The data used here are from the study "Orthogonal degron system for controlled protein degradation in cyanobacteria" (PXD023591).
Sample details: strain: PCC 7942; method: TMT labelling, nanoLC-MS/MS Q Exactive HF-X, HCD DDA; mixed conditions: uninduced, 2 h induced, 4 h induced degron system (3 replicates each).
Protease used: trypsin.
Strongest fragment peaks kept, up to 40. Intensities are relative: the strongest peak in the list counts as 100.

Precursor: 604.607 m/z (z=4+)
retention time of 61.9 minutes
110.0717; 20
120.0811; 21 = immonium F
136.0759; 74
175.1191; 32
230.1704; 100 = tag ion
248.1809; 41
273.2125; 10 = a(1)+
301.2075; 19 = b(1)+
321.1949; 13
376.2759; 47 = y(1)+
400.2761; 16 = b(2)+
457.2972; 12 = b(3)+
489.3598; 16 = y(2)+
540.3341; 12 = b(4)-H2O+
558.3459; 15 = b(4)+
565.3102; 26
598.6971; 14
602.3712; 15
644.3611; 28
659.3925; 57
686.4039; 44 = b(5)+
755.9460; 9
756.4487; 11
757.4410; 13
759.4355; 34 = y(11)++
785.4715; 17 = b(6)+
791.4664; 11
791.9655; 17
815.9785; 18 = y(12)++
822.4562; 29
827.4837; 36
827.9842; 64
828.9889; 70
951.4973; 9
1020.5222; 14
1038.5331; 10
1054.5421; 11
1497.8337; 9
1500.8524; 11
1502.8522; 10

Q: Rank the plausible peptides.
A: [+229.1629]-AVGTQVISGIRPDQQFIK[+229.1629] - 99%

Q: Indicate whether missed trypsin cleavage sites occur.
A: None.